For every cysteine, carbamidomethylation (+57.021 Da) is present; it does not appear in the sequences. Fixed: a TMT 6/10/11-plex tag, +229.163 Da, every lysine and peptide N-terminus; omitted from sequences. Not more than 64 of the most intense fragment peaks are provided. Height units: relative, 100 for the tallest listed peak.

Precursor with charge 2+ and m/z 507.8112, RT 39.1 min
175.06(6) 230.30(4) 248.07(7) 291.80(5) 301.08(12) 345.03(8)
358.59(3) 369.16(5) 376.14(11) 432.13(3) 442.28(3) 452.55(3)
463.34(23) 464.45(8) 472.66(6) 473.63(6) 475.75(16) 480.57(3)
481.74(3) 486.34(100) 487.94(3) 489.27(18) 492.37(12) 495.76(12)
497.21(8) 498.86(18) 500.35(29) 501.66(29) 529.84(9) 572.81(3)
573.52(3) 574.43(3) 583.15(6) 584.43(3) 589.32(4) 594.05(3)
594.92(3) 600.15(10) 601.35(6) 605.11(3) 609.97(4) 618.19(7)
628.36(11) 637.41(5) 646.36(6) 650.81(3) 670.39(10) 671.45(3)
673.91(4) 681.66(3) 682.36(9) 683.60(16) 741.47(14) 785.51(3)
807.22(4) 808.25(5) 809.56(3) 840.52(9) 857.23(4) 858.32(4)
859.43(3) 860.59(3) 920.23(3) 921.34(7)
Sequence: DSPVIVR
Match probability: 95%
Alternative assignments: none found
PTMs: only the fixed ones; Molecular formula: C42[13C]4H80N11[15N]O13; Theoretical neutral mass: 1013.6072 Da; Precursor mass error: +0.6 ppm; Bonds covered: 5 of 6; Order not shown by the fragments: S2-P3
Fragment assignments:
y1	175.06
y4	486.34
y6	670.39
b4	628.36
b5	741.47
b6	840.52
parent-H2O++	498.86
y6 iso1	671.45

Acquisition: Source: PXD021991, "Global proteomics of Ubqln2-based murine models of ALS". The study covers Homo sapiens and Mus musculus. Sample conditions: material: hippocampus; tmt channels: Ubqln2 knockout and wild type littermates mixed; method: TMT10-plex SPS-MS3, Orbitrap Fusion; fraction: 10. The protein sample was treated with trypsin for digestion. For these spectra the fragmentation method was CID. Fragment m/z values are accurate only to about 0.5.